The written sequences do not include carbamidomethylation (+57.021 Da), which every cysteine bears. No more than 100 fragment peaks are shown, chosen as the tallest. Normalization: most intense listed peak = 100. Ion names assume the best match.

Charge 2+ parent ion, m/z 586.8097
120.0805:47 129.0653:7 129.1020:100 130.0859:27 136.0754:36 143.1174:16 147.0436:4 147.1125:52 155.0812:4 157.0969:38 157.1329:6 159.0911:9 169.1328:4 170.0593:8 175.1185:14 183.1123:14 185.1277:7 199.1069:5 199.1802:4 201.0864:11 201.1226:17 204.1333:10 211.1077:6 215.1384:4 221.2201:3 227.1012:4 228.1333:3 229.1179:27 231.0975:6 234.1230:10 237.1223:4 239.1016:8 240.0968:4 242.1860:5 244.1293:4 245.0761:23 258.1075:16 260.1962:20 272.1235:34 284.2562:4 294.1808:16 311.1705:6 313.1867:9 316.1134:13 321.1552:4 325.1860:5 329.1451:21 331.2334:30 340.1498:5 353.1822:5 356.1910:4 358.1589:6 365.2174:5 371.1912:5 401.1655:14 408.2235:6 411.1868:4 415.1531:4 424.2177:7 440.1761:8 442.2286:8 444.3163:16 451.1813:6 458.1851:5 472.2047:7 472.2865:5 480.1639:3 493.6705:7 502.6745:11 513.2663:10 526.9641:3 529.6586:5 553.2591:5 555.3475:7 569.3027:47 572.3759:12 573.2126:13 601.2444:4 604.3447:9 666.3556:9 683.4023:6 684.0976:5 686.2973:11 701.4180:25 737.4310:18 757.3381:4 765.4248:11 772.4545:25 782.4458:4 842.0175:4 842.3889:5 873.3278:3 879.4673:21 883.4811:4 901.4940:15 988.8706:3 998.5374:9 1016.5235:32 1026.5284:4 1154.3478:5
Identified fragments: 147.1125 -> y(1) +K; 260.1962 -> y(2) +L; 331.2334 -> y(3) +A; 444.3163 -> y(4) +L; 572.3759 -> y(5) +Q; 701.4180 -> y(6) +E; 772.4545 -> y(7) +A; 901.4940 -> y(8) +E; 1016.5235 -> y(9) +D; 157.0969 -> b(1) +(carb)-L; 272.1235 -> b(2) +D; 401.1655 -> b(3) +E; 472.2047 -> b(4) +A; 601.2444 -> b(5) +E; 842.3889 -> b(7) +QL; 130.0859 -> y(1)-NH3; 242.1860 -> y(2)-H2O; 555.3475 -> y(5)-NH3; 683.4023 -> y(6)-H2O; 883.4811 -> y(8)-H2O; 129.1020 -> a(1); 244.1293 -> a(2); 313.1867 -> QLA internal; 316.1134 -> DEA internal; 329.1451 -> AEQ internal; 353.1822 -> EQL-H2O internal; 371.1912 -> EQL internal; 442.2286 -> AEQL internal; 458.1851 -> EAEQ internal
Possible peptides:
1. (carb)-LDEAEQLALK (confidence 50%)
2. (carb)-LDEAEQIALK (confidence 50%)

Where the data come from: Biological source: Homo sapiens. Sample details: clinical group: histologically normal; time: adult; material: heart; extract: basic reversed-phase peptide fractionation; method: basic reversed-phase fractionation, LTQ Orbitrap Elite; fraction: 23. Digestion of the proteins employed trypsin. Spectra were acquired by HCD fragmentation.